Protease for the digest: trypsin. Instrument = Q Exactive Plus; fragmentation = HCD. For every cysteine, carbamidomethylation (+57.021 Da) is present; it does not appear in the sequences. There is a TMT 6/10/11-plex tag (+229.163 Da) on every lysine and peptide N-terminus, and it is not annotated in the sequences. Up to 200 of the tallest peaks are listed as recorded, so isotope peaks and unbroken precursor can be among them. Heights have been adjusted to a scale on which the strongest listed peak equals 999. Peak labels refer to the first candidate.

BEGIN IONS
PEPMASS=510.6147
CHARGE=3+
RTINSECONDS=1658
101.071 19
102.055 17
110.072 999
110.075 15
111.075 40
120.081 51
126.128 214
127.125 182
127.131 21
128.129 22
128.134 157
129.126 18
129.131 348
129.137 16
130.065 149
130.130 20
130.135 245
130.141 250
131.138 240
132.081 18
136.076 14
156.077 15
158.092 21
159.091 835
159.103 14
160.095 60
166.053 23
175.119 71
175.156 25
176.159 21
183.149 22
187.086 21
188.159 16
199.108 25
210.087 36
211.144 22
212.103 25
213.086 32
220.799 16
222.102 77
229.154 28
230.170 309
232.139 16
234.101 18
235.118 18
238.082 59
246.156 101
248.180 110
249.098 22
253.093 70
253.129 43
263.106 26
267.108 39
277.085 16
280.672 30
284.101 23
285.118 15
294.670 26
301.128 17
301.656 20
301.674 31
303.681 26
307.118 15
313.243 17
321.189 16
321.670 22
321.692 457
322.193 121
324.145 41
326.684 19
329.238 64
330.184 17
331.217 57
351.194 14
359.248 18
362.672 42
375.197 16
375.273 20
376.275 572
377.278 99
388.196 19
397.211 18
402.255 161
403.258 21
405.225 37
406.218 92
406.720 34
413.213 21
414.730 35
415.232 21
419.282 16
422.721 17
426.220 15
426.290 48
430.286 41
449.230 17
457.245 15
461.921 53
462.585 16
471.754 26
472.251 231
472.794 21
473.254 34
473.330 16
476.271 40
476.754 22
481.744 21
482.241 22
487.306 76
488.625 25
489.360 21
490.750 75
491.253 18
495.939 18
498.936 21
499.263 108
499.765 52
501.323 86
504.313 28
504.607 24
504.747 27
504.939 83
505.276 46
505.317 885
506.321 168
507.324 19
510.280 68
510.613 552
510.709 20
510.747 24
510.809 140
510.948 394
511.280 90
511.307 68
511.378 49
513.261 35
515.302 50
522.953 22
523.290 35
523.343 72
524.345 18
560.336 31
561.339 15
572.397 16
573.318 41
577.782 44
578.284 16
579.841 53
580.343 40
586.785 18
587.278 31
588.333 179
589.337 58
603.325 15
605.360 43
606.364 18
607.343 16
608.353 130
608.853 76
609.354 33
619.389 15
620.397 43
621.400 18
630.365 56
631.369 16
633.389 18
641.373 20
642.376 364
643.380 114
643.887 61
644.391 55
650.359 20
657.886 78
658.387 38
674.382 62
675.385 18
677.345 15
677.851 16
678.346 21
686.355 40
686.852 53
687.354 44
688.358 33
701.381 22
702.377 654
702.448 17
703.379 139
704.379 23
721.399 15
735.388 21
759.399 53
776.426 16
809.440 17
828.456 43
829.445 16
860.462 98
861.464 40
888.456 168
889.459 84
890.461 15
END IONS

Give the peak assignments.
376.275 [y1]; 505.317 [y2]; 642.376 [y3]; 321.692 [y3++]; 828.456 [y4]; 414.730 [y4++]; 471.754 [y5++]; 331.217 [b1]; 402.255 [b2]; 588.333 [b3]; 702.377 [b4]; 888.456 [b5]; 513.261 [b6++]; 577.782 [b7++]; 359.248 [y1-NH3]; 487.306 [y2-H2O]; 406.218 [y4-NH3++]; 504.747 [b6-NH3++]; 560.336 [a3]; 674.382 [a4]; 860.462 [a5]; 504.607 [parent-H2O+++]; 504.939 [parent-NH3+++]; 510.613 [parent+++]; 249.098 [internal-HE-H2O]; 267.108 [internal-HE]; 301.128 [internal-WN]; 324.145 [internal-WH]; 102.055 [immonium E]; 110.072 [immonium H]; 159.091 [immonium W]; 230.170 [tag ion]; 126.128 [reporter]; 127.125 [reporter]; 127.131 [reporter]; 128.129 [reporter]; 128.134 [reporter]; 129.126 [reporter]; 129.131 [reporter]; 129.137 [reporter]; 130.130 [reporter]; 130.135 [reporter]; 130.141 [reporter]; 131.138 [reporter]; 111.075 [immonium H isotope]; 160.095 [immonium W isotope]; 322.193 [y3++ isotope]; 377.278 [y1 isotope]; 403.258 [b2 isotope]; 406.720 [y4-NH3++ isotope]; 415.232 [y4++ isotope]; 505.276 [parent-NH3+++ isotope]; 506.321 [y2 isotope]; 507.324 [y2 2nd isotope]; 561.339 [a3 isotope]; 578.284 [b7++ isotope]; 589.337 [b3 isotope]; 643.380 [y3 isotope]; 675.385 [a4 isotope]; 703.379 [b4 isotope]; 704.379 [b4 2nd isotope]; 861.464 [a5 isotope]; 889.459 [b5 isotope]; 890.461 [b5 2nd isotope]

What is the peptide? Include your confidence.
TAWNWHEK
Match confidence: 99%

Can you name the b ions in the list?
b1, b2, b3, b4, b5, b6 and b7.

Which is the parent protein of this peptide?
UDP-glucose 4-epimerase (galE, A0ABX6NNA8), residues 318 to 325.

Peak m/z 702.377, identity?
Assignment for m/z 702.377: b4, i.e. the first 4 residues (TAWN), charge 1+.

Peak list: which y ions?
y1, y2, y3, y4 and y5.